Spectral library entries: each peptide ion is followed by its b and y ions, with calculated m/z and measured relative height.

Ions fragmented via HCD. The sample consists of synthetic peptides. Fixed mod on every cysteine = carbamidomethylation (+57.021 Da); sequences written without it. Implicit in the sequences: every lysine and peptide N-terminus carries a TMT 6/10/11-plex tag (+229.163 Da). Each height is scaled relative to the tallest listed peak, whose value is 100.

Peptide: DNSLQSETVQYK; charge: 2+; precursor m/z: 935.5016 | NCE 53
345.197/100 (b1)
546.272/79 (b3)
459.240/66 (b2)
659.356/31 (b4)
376.276/21 (y1)
787.415/18 (b5)
539.339/11 (y2)
874.447/6 (b6)
1003.489/4 (b7)

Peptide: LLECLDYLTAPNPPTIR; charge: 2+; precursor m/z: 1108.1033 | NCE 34
973.523/100 (b6)
343.254/79 (b1)
1242.684/76 (y11)
794.452/66 (y7)
583.356/62 (y5)
585.381/55 (b3)
456.338/51 (b2)
1249.670/36 (b8)
966.537/35 (y9)
1136.586/34 (b7)
865.489/32 (y8)
745.412/31 (b4)
1357.711/28 (y12)
175.119/26 (y1)
1079.621/23 (y10)
1350.718/22 (b9)
1421.755/19 (b10)
1630.826/17 (y14)
858.496/16 (b5)
1470.795/13 (y13)
1759.868/13 (y15)
1872.952/11 (y16)
1632.850/9 (b12)
486.303/8 (y4)
288.203/6 (y2)
697.399/4 (y6)

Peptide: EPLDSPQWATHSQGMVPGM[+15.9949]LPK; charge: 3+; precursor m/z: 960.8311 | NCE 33
473.328/100 (y2)
684.377/49 (b4)
887.522/47 (y6)
359.213/45 (b1)
882.431/39 (b14 2+)
997.486/37 (b16 2+)
947.951/29 (b15 2+)
789.891/25 (b12 2+)
996.520/25 (b7)
376.276/24 (y1)
771.409/24 (b5)
853.920/18 (b13 2+)
1354.684/16 (b10)
586.413/14 (y3)
746.375/14 (b11 2+)
1253.636/14 (b9)
1182.599/10 (b8)
763.905/6 (y12 2+)
986.591/6 (y7)
1099.058/6 (y18 2+)
1174.653/6 (y9)
444.265/4 (y6 2+)
569.350/4 (b3)
868.461/4 (b6)

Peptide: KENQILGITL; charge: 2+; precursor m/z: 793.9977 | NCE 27
677.927/100 (b8 2+)
621.385/56 (b7 2+)
592.874/44 (b6 2+)
728.450/40 (b9 2+)
536.332/18 (b5 2+)
233.150/11 (y2)
516.339/3 (y5)
1071.656/3 (b5)
1184.740/2 (b6)
587.428/1 (b1)
716.471/1 (b2)
958.572/1 (b4)
1354.846/1 (b8)

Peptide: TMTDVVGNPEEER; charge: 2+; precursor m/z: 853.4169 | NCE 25
678.333/100 (b4)
1028.501/75 (y9)
1047.534/50 (b8)
175.119/45 (y1)
876.470/41 (b6)
304.162/40 (y2)
830.364/38 (y7)
777.401/34 (b5)
331.218/30 (b1)
929.432/26 (y8)
433.204/23 (y3)
659.299/23 (y5)
1375.616/22 (y12)
462.258/21 (b2)
1244.575/21 (y11)
1402.672/21 (b11)
1531.715/18 (b12)
933.491/14 (b7)
1273.630/13 (b10)
563.306/12 (b3)
1143.528/12 (y10)
773.342/8 (y6)